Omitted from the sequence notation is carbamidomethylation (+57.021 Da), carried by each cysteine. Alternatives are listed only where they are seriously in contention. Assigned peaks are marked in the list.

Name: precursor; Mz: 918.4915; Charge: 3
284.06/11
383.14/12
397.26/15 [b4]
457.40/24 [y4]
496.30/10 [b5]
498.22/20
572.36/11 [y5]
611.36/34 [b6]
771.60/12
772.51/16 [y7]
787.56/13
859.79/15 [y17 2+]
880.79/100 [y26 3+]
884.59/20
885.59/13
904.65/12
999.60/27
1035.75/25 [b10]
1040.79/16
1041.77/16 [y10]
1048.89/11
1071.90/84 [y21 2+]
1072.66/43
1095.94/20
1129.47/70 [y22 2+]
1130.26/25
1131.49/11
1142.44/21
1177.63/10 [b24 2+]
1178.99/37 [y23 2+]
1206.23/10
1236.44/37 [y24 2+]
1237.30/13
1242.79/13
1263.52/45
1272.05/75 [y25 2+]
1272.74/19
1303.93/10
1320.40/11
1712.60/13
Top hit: IPADVDPLTITSSLSSDGVLTVN[Deamidated]GPRK
Match confidence: 40%
Next best: none
Measured neutral mass: 2752.453 Da

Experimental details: The sample analysed here came from Rattus norvegicus. The protein sample was treated with trypsin for digestion. Instrument = LTQ Orbitrap Velos. Low-resolution MS/MS; allow 0.5 m/z on fragment masses.